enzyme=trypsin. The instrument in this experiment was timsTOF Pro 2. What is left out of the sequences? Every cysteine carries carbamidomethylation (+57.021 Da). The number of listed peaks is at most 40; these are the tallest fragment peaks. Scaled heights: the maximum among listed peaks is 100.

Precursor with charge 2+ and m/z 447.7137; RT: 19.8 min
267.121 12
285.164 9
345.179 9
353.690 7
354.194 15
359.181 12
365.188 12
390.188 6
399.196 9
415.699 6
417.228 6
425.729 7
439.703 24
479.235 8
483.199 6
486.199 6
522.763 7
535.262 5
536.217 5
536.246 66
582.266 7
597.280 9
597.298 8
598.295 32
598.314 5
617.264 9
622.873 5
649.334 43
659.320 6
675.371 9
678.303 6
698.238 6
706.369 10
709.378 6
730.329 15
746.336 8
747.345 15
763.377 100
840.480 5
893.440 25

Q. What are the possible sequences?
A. MNLGNMSK
Estimated confidence: 99%

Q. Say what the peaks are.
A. 359.181 = b3 | 365.188 = y3 | 479.235 = y4 | 536.246 = y5 | 649.334 = y6 | 746.336 = y7-NH3 | 763.377 = y7

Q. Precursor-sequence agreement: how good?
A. A theoretical m/z of 447.7122 puts the error at +3.3 ppm.

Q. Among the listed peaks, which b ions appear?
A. b3.